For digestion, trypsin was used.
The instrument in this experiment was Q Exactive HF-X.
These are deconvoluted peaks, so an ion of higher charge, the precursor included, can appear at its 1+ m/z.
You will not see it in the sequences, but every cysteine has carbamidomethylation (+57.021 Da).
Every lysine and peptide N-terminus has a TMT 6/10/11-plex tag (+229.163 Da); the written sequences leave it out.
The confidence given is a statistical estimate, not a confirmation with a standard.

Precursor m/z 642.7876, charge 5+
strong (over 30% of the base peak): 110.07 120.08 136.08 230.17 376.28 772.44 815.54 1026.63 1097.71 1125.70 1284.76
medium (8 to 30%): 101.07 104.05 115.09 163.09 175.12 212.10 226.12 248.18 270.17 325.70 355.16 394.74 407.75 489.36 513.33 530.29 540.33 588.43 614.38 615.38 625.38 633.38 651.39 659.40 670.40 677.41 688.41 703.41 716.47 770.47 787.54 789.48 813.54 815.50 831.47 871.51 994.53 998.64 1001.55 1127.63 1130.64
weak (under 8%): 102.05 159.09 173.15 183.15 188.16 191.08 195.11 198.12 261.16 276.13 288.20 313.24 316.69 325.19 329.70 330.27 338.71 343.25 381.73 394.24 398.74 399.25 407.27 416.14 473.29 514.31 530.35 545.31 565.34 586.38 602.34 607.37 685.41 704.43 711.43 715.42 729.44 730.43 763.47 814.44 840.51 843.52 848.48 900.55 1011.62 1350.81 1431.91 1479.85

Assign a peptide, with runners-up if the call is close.
EKVPNVPQEALDKLLSFTHK
Est. probability: 0.99

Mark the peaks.
mz,ion
1026.63,b5
230.17,intact tag
376.28,y1
120.08,immonium F
1125.70,b6
110.07,immonium H
1097.71,a6
815.54,b3
513.33,y2
998.64,a5
101.07,immonium Q
787.54,a3
355.16,int. PQE
614.38,y3
716.47,b2
1350.81,b8
848.48,y5
586.38,int. LDK
1431.91,y8
325.19,int. VPQ
1479.85,b9
102.05,immonium E

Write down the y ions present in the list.
y1, y2, y3, y5 and y8.

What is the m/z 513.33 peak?
The peak at m/z 513.33 is y2: the last 2 residues (HK), charge 1+.